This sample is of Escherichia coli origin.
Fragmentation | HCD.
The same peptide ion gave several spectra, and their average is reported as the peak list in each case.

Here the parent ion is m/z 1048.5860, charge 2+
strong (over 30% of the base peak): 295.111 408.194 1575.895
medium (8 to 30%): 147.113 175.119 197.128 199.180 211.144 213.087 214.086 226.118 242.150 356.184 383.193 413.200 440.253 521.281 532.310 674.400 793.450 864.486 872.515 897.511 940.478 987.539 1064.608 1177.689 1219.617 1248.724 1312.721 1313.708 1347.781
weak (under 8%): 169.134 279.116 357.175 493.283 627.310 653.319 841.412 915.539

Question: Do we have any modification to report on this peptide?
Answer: Yes, the peptide bears oxidation on M2.

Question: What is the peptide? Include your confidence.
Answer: FM[Oxidation]ILPMVALSLAYIASIAR, probability 0.99

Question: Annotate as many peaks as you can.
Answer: y15 = 1575.895, b2 = 295.111, b3 = 408.194, y12 = 1248.724, y1 = 175.119, y10 = 1064.608, y11 = 1177.689, b4 = 521.281, y13 = 1347.781, y8 = 864.486, int(LP) = 211.144, y13 2+ = 674.400, y7 = 793.450, a4 = 493.283

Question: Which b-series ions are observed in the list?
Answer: b2, b3 and b4.